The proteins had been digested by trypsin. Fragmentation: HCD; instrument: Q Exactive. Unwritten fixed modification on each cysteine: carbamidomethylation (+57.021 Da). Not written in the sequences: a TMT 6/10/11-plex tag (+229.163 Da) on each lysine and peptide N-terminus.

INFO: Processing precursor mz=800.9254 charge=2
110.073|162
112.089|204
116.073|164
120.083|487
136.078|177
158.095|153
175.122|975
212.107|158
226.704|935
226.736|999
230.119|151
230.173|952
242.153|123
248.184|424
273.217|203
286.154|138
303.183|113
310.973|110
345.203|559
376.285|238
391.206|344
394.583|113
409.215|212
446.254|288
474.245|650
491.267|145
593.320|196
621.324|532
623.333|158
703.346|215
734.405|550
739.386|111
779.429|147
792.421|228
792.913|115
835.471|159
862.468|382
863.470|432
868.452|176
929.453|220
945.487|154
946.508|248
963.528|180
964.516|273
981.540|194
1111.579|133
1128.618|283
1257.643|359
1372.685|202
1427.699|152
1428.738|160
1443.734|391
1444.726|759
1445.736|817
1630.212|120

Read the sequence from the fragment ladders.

Precursor m/z = 800.9254, charge = 2+, neutral mass = 1599.836 Da.

y-ion series, C-terminus onward, starting at 19.018 (water plus a proton):
y1 175.122: +156.104 = R
y2 303.183: +128.061 = Q
y4 491.267: +188.084 = a gap consistent with S + T
y6 739.386: +248.119 = a gap consistent with F + T
Remaining mass between the last y ion and MH+: 861.46 = an unread stretch

b series (read from the N-terminus; start 1.007, a proton):
b1 345.203: +344.196 = D with the terminal +229.16
b2 474.245: +129.042 = E
b3 621.324: +147.079 = F
b4 734.405: +113.081 = L/I
b5 862.468: +128.063 = Q
b6 963.528: +101.060 = T

b 963.528 plus y 491.267 differs from the neutral mass plus two protons by 147.06 = F

What the steps support is DEFLQTF(188.084 Da)QR; they leave the rest open. Each L may be isoleucine.

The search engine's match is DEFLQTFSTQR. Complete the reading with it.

ST weighs 188.080, for the gap of 188.084.
Total: 1599.810 Da calculated, 1599.836 Da from the precursor.

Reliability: 99%
Peaks accounted for: 112.089 -> imm R-NH3, 120.083 -> imm F, 158.095 -> y1-NH3, 175.122 -> y1, 230.173 -> whole tag, 286.154 -> y2-NH3, 303.183 -> y2, 345.203 -> b1, 446.254 -> a2, 474.245 -> b2, 491.267 -> y4, 593.320 -> a3, 621.324 -> b3, 734.405 -> b4, 739.386 -> y6, 792.421 -> p-NH3^2, 792.913 -> p-NH3^2 13C, 862.468 -> b5, 963.528 -> b6